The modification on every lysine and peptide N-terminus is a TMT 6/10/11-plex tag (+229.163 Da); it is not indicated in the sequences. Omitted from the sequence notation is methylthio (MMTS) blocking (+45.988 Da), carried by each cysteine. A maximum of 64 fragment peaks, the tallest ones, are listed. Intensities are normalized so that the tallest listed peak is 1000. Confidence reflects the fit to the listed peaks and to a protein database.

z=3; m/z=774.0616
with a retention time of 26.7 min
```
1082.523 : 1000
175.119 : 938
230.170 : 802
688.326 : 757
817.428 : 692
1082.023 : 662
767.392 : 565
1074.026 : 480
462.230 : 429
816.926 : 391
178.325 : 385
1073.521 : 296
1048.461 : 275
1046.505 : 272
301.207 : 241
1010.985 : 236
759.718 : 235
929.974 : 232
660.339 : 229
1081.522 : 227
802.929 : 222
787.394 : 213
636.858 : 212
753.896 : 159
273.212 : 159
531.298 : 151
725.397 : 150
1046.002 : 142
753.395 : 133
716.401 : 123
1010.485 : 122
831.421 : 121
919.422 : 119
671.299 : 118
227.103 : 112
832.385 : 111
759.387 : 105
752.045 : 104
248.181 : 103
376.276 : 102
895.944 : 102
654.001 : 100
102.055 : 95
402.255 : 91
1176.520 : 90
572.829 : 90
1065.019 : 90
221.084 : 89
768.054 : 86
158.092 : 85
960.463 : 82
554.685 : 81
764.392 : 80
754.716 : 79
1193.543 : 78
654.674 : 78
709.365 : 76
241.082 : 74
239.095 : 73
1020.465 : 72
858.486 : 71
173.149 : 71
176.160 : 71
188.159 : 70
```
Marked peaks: 175.119 -> y(1), 462.230 -> y(4), 688.326 -> y(6), 787.394 -> y(7), 572.829 -> y(8) 2+, 636.858 -> y(9) 2+, 1010.485 -> y(16) 2+, 301.207 -> b(1), 402.255 -> b(2), 531.298 -> b(3), 660.339 -> b(4), 832.385 -> b(6), 919.422 -> b(7), 1048.461 -> b(8), 1176.520 -> b(9), 767.392 -> b(10) 2+, 816.926 -> b(11) 2+, 929.974 -> b(13) 2+, 1073.521 -> b(16) 2+, 158.092 -> y(1)-NH3, 671.299 -> y(6)-NH3, 1065.019 -> b(16)-NH3 2+, 273.212 -> a(1), 1020.465 -> a(8), 768.054 -> precursor-H2O 3+, 227.103 -> int(PE), 102.055 -> immonium E, 230.170 -> intact tag, 817.428 -> b(11) 2+ M+1, 1010.985 -> y(16) 2+ M+1, 1074.026 -> b(16) 2+ M+1
Hits:
1) ATEEDGSEQKVPEATN[Deamidated]R, probability 0.98
Modified residues: deamidation on N16
Formula: C90[13C]8H160N24[15N]2O38
Calculated monoisotopic mass: 2319.1596 Da
Precursor mass error: +1.5 ppm
Share of listed intensity explained: 61%
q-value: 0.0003

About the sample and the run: Sampled organism(s): Mus musculus. Conditions of this sample: strain: C57BL/6J; material: quadriceps muscle; extract: TiO2 phosphopeptide enrichment (acetyl-lysine flow-through); sex: male; mixed groups: young, aged, aged + Corylin, pooled reference. The proteins had been digested by trypsin. The instrument in this experiment was Orbitrap Fusion Lumos.